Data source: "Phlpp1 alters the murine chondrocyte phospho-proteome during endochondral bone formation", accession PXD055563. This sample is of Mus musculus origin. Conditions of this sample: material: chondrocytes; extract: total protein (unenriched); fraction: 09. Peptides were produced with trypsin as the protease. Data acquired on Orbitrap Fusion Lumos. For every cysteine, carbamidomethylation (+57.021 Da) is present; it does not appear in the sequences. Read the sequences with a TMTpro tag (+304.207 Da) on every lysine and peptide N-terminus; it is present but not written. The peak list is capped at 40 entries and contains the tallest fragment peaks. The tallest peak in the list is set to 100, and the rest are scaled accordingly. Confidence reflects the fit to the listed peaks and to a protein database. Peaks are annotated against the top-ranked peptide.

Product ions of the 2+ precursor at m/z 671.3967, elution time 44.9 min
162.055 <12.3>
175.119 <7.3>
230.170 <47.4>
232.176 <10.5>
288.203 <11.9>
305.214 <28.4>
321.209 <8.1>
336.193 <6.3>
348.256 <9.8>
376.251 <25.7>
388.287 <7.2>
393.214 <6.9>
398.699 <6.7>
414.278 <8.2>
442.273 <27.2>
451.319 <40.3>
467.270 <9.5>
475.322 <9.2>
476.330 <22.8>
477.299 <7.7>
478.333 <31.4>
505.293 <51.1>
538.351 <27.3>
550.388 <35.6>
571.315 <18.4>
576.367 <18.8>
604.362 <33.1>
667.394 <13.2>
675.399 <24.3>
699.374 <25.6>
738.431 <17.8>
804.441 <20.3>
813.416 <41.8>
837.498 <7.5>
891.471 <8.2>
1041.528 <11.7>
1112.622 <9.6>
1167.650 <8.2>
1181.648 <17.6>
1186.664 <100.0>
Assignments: 451.319 -> y1 +K, 538.351 -> y2 +S, 667.394 -> y3 +E, 738.431 -> y4 +A, 837.498 -> y5 +V, 376.251 -> b1 +A, 505.293 -> b2 +E, 604.362 -> b3 +V, 675.399 -> b4 +A, 804.441 -> b5 +E, 891.471 -> b6 +S, 348.256 -> a1, 477.299 -> a2, 576.367 -> a3, 305.214 -> cleaved tag
Suggested sequence: AEVAESK
Confidence in the match: very strong, 99%
Molecular formula: C46[13C]14H102N10[15N]4O19 | Theoretical neutral mass: 1340.7797 Da | Precursor error: -0.6 ppm | Intensity explained: 40% | Cleavages seen: 6 of 6 | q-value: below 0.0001 | Protein: Tropomyosin beta chain (Tpm2, P58774) | Organism: Mus musculus | Observed mass: 1340.779 Da | Residues the ladder does not order: none